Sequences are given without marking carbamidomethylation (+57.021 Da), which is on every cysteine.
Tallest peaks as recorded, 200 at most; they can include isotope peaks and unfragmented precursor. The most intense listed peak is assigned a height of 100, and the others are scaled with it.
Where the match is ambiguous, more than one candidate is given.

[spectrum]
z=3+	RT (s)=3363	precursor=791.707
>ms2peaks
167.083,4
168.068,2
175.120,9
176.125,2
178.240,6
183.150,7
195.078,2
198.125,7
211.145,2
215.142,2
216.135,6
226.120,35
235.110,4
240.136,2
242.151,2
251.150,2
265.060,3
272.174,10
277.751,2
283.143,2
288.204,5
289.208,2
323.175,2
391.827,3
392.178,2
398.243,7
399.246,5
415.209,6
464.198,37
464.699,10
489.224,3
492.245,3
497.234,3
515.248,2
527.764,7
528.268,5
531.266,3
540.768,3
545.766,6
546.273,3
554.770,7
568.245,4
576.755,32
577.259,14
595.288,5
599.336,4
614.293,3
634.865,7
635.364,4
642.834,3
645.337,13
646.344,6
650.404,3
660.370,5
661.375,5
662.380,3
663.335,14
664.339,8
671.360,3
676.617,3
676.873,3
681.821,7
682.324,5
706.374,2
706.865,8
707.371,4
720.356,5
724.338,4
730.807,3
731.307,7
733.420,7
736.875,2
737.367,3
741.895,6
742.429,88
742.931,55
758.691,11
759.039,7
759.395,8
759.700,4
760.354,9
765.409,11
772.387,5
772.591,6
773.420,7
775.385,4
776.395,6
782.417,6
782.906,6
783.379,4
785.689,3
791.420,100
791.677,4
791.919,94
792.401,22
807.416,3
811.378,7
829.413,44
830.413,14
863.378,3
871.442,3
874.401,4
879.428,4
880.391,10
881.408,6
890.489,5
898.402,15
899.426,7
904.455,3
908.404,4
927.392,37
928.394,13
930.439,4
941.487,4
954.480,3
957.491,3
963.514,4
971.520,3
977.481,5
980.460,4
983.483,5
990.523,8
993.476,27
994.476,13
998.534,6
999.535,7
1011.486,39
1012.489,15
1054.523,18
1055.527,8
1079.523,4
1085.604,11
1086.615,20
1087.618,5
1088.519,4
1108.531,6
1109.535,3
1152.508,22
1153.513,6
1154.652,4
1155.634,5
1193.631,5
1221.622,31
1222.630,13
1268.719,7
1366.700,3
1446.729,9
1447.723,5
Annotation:
  829.41 y7-H3PO4
  1011.49 b9
  464.20 y7 2+
  927.39 y7
  226.12 internal-PQ
  576.76 y9 2+
  1221.62 b11
  993.48 b9-H2O
  1152.51 y9
  1054.52 y9-H3PO4
  898.40 b8
  1012.49 b9 iso1
  663.34 y5
  577.26 y9 2+ iso1
  830.41 y7-H3PO4 iso1
  994.48 b9-H2O iso1
  928.39 y7 iso1
  1222.63 b11 iso1
  464.70 y7 2+ iso1
  272.17 y2
  880.39 b8-H2O
  1446.73 b13
  175.12 y1
  664.34 y5 iso1
  1055.53 y9-H3PO4 iso1
  681.82 y11 2+
  554.77 b10 2+
  183.15 internal-LP-CO
  811.38 b7
  527.76 y9-H3PO4 2+
  198.13 internal-PQ-CO
  759.04 parent-H3PO4 3+
  776.40 y14-H3PO4 2+
  881.41 y15-NH3 2+
  1153.51 y9 iso1
  545.77 b10-H2O 2+
  1108.53 b10
  415.21 y7-H3PO4 2+
  1447.72 b13 iso1
  983.48 a9
  595.29 b5
  528.27 y9-H3PO4 2+ iso1
  1193.63 a11
  682.32 y11 2+ iso1
  772.39 b14 2+
  724.34 b6
  568.25 y9-NH3 2+
  599.34 y5-CH4SO
  1109.54 b10 iso1
  546.27 b10-H2O 2+ iso1
  785.69 parent-H2O 3+
  489.22 internal-PFM(+15.99)P
  265.06 internal-PS(+79.97)
  497.23 b9-H2O 2+
  211.15 internal-LP
  242.15 b2
  323.18 internal-PQP
  176.13 y1 iso1
Putative peptide: LQTHDESSLPLPQPS(+79.97)PFM(+15.99)PR 99%
Chemical formula: C101H158N27O35PS | Explained intensity: 46% | Protein's organism: Mus musculus | Observed mass: 2372.099 Da | Stretches of unproven order: L1-Q2, T3-D5, P12-Q13, P16-M18

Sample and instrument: The sample material stems from Mus musculus. Sample conditions: strain: C57; material: sensorimotor cortex homogenate; treatment: alpha-synuclein preformed fibrils; time: 3 months post-injection; extract: phosphopeptide enrichment (PolyMAC). Protease for the digest: trypsin. Tandem mass spectra were obtained on Orbitrap Fusion Lumos by means of HCD fragmentation.